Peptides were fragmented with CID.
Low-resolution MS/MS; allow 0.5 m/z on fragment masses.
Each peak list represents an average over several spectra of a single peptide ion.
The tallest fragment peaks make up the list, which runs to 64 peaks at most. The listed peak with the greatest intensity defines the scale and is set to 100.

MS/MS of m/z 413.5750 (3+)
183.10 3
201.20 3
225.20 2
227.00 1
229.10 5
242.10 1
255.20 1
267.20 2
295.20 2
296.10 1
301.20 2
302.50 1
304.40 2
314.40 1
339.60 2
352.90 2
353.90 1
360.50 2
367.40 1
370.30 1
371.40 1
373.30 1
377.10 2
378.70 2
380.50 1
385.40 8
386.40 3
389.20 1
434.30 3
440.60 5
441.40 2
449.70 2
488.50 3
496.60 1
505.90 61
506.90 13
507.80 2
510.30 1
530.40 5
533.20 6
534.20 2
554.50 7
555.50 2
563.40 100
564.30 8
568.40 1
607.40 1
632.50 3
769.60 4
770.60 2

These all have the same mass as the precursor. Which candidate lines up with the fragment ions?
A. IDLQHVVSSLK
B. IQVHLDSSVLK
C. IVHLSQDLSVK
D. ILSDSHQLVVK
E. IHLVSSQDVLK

IDLQHVVSSLK, choice A. Count of matched b and y ions: 13 for A, 8 for B, 3 for C, 4 for D and 5 for E.

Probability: 99%
Peak labels:
  563.40 y10++
  505.90 y9++
  385.40 y7++
  533.20 y5
  229.10 b2
  769.60 y7
  434.30 y4
  201.20 a2
  632.50 y6
  267.20 y5++
  295.20 b5-H2O++
  770.60 y7 M+1
  534.20 y5 M+1